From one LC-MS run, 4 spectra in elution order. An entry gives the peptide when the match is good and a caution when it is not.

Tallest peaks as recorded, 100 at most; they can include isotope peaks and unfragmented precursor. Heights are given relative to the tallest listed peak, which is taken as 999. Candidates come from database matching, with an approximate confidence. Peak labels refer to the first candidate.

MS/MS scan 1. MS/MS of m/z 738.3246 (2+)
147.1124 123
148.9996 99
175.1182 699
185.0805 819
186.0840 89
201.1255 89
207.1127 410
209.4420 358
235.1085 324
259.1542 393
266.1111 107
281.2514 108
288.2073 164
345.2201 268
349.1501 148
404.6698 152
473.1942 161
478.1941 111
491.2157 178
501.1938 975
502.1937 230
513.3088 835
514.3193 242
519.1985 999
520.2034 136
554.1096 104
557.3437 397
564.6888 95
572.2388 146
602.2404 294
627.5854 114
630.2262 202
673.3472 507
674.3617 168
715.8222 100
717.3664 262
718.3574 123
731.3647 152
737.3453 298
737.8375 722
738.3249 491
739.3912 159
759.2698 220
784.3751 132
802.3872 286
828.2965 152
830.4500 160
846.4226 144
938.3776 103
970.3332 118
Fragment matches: 175.1182 -> y1 | 288.2073 -> y2 | 557.3437 -> y5 | 717.3664 -> y6 | 846.4226 -> y7 | 235.1085 -> b2 | 501.1938 -> b4 | 630.2262 -> b5 | 759.2698 -> b6 | 207.1127 -> a2 | 602.2404 -> a5 | 738.3249 -> precursor++ | 502.1937 -> b4 M+1
Possible peptides:
- AYLEEEC(+57.02)PATLR plus an aluminium ion in place of three protons (+23.958 Da), site not determined (90%)
Neutral mass: 1474.635 Da

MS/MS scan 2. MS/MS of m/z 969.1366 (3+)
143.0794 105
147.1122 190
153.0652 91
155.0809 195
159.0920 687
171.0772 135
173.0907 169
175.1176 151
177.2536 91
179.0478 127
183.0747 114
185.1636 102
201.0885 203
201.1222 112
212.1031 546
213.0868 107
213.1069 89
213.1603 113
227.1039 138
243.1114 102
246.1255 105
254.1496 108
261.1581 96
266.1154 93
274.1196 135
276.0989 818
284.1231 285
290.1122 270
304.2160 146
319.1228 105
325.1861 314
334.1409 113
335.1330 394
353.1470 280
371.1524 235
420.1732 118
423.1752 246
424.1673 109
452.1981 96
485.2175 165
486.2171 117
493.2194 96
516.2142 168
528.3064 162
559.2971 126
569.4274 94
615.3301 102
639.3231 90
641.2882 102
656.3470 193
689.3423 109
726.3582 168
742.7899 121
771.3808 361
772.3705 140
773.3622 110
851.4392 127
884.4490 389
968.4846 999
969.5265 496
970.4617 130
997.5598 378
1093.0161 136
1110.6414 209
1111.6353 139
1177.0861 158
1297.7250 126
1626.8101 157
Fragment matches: 147.1122 -> y1 | 528.3064 -> y4 | 656.3470 -> y5 | 771.3808 -> y6 | 884.4490 -> y7 | 997.5598 -> y8 | 1110.6414 -> y9 | 1626.8101 -> y13 | 1177.0861 -> y19++ | 201.0885 -> b2 | 639.3231 -> y5-NH3 | 183.0747 -> b2-H2O | 284.1231 -> b3-H2O | 371.1524 -> b4-H2O | 173.0907 -> a2 | 159.0920 -> W immonium | 1111.6353 -> y9 M+1
Possible peptides:
- EATSYPN(+0.98)LC(+57.02)LQNSEWLLLDQHMLK with an M+1 precursor (60%)
- EATSYPNLC(+57.02)LQN(+0.98)SEWLLLDQHMLK with an M+1 precursor (15%)
- EATSYPNLC(+57.02)LQ(+0.98)NSEWLLLDQHMLK with an M+1 precursor (15%)
Neutral mass: 2904.388 Da (M+1 peak)

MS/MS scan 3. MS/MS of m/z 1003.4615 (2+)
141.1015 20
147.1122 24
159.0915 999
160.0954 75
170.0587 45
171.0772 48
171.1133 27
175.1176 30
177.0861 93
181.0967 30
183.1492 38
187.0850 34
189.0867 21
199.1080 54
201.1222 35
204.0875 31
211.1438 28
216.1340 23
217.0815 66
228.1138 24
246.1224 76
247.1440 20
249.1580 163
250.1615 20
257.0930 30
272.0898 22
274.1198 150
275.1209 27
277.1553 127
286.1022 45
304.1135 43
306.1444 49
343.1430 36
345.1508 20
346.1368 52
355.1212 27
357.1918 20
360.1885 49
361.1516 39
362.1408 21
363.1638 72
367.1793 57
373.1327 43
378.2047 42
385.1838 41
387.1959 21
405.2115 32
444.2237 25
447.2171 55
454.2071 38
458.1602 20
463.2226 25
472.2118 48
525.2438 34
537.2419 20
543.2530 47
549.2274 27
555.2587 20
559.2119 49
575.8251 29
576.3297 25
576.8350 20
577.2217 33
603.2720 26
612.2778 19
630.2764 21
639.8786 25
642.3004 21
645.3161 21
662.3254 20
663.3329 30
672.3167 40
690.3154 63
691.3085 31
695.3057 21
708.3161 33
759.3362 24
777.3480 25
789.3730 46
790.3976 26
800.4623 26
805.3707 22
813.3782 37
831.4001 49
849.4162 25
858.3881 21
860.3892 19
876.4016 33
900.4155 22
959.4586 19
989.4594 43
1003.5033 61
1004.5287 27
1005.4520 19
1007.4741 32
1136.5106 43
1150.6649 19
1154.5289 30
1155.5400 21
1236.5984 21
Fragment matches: 177.0861 -> y2 | 363.1638 -> y3 | 277.1553 -> b2 | 378.2047 -> b3 | 663.3329 -> b6 | 849.4162 -> b7 | 1007.4741 -> b9 | 1154.5289 -> b10 | 345.1508 -> y3-H2O | 360.1885 -> b3-H2O | 447.2171 -> b4-H2O | 645.3161 -> b6-H2O | 831.4001 -> b7-H2O | 989.4594 -> b9-H2O | 249.1580 -> a2 | 171.0772 -> internal TS-H2O | 171.1133 -> internal PT-CO | 181.0967 -> internal PT-H2O | 189.0867 -> internal TS | 199.1080 -> internal PT | 201.1222 -> internal VT | 217.0815 -> internal TD | 246.1224 -> internal WS-CO | 247.1440 -> internal FV | 274.1198 -> internal WS | 286.1022 -> internal TDS-H2O | 304.1135 -> internal TDS | 306.1444 -> internal SAF | 361.1516 -> internal SSW | 385.1838 -> internal PTW | 405.2115 -> internal SAFV | 543.2530 -> internal PTWSA | 159.0915 -> W immonium | 160.0954 -> W immonium M+1 | 250.1615 -> a2 M+1 | 275.1209 -> internal WS M+1 | 1155.5400 -> b10 M+1
Possible peptides:
- IYTSPTWSAFVTDSSWSA (99%)
PTMs: none
Calculated monoisotopic mass: 2004.9105 Da
Error: -1.0 ppm
Backbone bonds with an ion: 8 of 17
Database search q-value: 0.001
Neutral mass: 2004.908 Da

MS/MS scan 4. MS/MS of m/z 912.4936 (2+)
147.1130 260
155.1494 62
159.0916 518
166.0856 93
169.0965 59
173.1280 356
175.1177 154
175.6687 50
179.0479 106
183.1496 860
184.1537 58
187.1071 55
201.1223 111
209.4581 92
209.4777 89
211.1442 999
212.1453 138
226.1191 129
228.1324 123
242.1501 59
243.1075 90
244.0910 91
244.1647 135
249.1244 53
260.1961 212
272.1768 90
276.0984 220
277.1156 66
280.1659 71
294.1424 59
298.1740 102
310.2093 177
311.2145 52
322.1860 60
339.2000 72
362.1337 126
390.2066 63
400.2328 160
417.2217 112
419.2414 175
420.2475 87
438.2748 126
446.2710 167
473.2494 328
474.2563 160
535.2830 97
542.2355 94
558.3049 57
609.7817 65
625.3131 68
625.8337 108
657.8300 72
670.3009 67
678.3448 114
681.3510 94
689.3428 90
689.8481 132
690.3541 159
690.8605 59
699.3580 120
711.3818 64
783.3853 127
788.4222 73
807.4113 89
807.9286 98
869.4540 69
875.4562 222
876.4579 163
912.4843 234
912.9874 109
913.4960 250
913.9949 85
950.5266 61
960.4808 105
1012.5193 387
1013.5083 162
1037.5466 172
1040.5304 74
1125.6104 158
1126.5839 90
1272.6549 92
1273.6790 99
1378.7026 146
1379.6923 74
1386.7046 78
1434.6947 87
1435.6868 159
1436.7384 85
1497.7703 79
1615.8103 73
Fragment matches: 147.1130 -> y1 | 260.1961 -> y2 | 446.2710 -> y3 | 788.4222 -> y6 | 875.4562 -> y7 | 1012.5193 -> y8 | 1125.6104 -> y9 | 1272.6549 -> y10 | 1386.7046 -> y11 | 807.4113 -> y13++ | 211.1442 -> b2 | 310.2093 -> b3 | 438.2748 -> b4 | 1378.7026 -> b12 | 689.8481 -> b12++ | 1497.7703 -> y12-NH3 | 535.2830 -> b5-NH3 | 681.3510 -> b12-NH3++ | 183.1496 -> a2 | 912.4843 -> precursor++ | 169.0965 -> internal SV-H2O | 187.1071 -> internal SV | 228.1324 -> internal VQ | 243.1075 -> internal QN | 244.0910 -> internal NE | 159.0916 -> W immonium | 184.1537 -> a2 M+1 | 212.1453 -> b2 M+1 | 311.2145 -> b3 M+1 | 690.3541 -> b12++ M+1 | 690.8605 -> b12++ M+2 | 876.4579 -> y7 M+1 | 912.9874 -> precursor++ M+1
Possible peptides:
- PLVQNFLHSVNEWLK (99%)
PTMs: none
Calculated monoisotopic mass: 1822.9730 Da
Error: -0.2 ppm
Backbone bonds with an ion: 11 of 14
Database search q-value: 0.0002
Neutral mass: 1822.973 Da

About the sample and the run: The biological material was derived from Homo sapiens. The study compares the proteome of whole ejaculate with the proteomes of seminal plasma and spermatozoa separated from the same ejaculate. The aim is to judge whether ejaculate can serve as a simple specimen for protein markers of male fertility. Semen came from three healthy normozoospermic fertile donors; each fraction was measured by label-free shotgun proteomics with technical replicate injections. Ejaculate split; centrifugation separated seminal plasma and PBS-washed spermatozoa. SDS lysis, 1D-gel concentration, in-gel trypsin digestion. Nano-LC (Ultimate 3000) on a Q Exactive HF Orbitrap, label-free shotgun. Recorded for this sample: material: seminal plasma; clinical group: healthy normozoospermic fertile. Protease used: trypsin. Spectra were acquired on Q Exactive HF.